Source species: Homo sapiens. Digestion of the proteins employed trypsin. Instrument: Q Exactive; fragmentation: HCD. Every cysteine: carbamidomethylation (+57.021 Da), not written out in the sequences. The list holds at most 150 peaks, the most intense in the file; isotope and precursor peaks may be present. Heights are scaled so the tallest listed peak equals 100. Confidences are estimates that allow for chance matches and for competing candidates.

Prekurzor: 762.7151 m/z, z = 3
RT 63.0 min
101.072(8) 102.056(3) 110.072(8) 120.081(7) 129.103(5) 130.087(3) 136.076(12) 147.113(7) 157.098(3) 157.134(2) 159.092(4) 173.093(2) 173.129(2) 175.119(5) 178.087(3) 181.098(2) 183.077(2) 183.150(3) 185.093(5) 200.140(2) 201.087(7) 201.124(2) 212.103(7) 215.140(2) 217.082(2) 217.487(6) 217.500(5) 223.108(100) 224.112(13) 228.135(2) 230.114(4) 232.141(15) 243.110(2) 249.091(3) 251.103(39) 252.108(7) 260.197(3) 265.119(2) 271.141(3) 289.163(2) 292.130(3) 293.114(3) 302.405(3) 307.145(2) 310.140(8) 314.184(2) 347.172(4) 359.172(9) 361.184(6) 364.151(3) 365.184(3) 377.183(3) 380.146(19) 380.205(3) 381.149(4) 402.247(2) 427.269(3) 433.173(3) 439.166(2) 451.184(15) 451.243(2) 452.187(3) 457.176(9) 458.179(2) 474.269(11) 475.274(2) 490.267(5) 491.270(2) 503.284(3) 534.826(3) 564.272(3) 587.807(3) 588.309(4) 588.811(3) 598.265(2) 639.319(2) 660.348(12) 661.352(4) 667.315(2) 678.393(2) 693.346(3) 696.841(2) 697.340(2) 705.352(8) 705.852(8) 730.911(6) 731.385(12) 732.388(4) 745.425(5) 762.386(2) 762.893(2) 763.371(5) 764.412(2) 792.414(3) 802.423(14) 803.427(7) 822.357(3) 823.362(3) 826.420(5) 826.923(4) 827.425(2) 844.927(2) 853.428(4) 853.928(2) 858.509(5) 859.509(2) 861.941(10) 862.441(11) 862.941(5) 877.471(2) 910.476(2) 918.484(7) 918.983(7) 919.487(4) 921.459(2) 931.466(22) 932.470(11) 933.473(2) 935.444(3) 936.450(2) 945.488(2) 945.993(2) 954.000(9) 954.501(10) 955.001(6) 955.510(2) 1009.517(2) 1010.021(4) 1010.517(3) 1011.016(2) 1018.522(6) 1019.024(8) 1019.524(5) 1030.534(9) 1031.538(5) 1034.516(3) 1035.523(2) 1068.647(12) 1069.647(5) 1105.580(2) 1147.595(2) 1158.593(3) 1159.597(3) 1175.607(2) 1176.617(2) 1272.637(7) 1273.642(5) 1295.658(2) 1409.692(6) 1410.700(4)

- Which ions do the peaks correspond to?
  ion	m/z
imm(Q)	101.072
imm(E)	102.056
imm(H)	110.072
imm(Y)	136.076
imm(W)	159.092
internal EA-CO	173.093
y1+	175.119
y3++	181.098
internal EA-H2O	183.077
internal QV-CO	200.140
internal EA	201.087
a2+	223.108
a2+ iso1	224.112
internal QV	228.135
y2+	232.141
internal NQ	243.110
b2+	251.103
internal HN	252.108
internal YE-CO	265.119
internal YE	293.114
internal AK(+114.04)	314.184
y3+	361.184
internal YEA	364.151
b3+	380.146
internal K(+114.04)H	380.205
b3+ iso1	381.149
internal IAK(+114.04)	427.269
b4-H2O+	433.173
b4+	451.184
internal AK(+114.04)H	451.243
b4+ iso1	452.187
y4+	474.269
y4+ iso1	475.274
b5+	564.272
y5+	660.348
y5+ iso1	661.352
y12-NH3++	696.841
y12-NH3++ iso1	697.340
y12++	705.352
y12++ iso1	705.852
y6+	731.385
y6+ iso1	732.388
y7+	802.423
y7+ iso1	803.427
y13++	826.420
y13++ iso1	826.923
y13++ iso2	827.425
y14-NH3++	853.428
y14-NH3++ iso1	853.928
y14++	861.941
y14++ iso1	862.441
y14++ iso2	862.941
y15++	918.484
y15++ iso1	918.983
y15++ iso2	919.487
y8+	931.466
y8+ iso1	932.470
y8+ iso2	933.473
y16-NH3++	945.488
y16-NH3++ iso1	945.993
y16++	954.000
y16++ iso1	954.501
y16++ iso2	955.001
y16++ iso3	955.510
y17-H2O++	1009.517
y17-H2O++ iso1	1010.021
y17-H2O++ iso2	1010.517
y17-H2O++ iso3	1011.016
y17++	1018.522
y17++ iso1	1019.024
y17++ iso2	1019.524
y9+	1030.534
y9+ iso1	1031.538
y10+	1158.593
y10+ iso1	1159.597
y11+	1272.637
y11+ iso1	1273.642
y12+	1409.692
y12+ iso1	1410.700

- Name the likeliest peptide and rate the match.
  #1 SYEAIAK(+114.04)HNQVEAAWLEGR: 0.99

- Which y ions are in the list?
  y1, y2, y3, y4, y5, y6, y7, y8, y9, y10, y11, y12, y13, y14, y15, y16 and y17.

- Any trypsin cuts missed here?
  Zero missed sites.

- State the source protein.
  E3 ubiquitin-protein ligase TRIM35 (TRIM35, Q9UPQ4), residues 168 to 186.

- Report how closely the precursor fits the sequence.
  The expected m/z is 762.7136, making the error +2.0 ppm.